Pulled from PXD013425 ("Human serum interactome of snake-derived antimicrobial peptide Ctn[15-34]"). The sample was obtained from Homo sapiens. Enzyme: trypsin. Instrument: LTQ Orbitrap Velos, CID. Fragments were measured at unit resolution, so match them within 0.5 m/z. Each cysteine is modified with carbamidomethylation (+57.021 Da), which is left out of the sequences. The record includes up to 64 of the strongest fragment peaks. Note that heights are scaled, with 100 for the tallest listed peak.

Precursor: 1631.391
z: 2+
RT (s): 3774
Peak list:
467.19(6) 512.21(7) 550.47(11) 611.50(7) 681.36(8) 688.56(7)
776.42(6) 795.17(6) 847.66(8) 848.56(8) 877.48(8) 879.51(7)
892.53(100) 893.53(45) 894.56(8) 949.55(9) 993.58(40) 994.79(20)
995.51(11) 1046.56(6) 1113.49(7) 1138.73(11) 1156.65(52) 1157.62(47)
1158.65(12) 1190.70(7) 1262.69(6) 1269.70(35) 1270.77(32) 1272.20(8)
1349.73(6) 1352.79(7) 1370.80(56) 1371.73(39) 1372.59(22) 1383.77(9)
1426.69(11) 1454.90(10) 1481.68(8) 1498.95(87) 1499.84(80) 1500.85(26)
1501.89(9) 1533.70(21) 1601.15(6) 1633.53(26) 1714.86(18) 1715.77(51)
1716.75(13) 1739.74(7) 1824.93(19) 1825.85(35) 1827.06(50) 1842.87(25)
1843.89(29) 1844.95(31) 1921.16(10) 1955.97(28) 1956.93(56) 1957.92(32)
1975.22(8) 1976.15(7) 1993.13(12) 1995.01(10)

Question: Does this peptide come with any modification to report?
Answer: No reportable modification.

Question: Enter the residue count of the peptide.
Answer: Number of residues: 29.

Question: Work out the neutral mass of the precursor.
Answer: Take the m/z, subtract 1.00728, multiply what remains by 2, and you get 3260.767 Da.

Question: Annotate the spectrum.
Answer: 550.47 = y4, 892.53 = y8, 993.58 = y9, 1156.65 = y10, 1269.70 = y11, 1370.80 = y12, 1498.95 = y13, 1714.86 = y15, 1842.87 = y16, 1955.97 = y17, 1426.69 = y25 2+, 611.50 = b6, 1046.56 = b10, 1993.13 = b18, 1352.79 = y12-H2O, 1824.93 = y16-H2O, 1975.22 = b18-H2O, 893.53 = y8 isotope, 1157.62 = y10 isotope, 1270.77 = y11 isotope, 1371.73 = y12 isotope, 1499.84 = y13 isotope, 1843.89 = y16 isotope

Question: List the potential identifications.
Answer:
- VVLVSLQSGYLFIQTDKTIYTPGSTVLYR [99%]

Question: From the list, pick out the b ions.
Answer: b6, b10 and b18.

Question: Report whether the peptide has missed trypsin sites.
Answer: Number missed: 1, directly after K17.

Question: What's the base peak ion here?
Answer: That peak, m/z 892.53, is y8: the last 8 residues (PGSTVLYR), charge 1+.

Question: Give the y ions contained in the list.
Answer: y4, y8, y9, y10, y11, y12, y13, y15, y16, y17 and y25.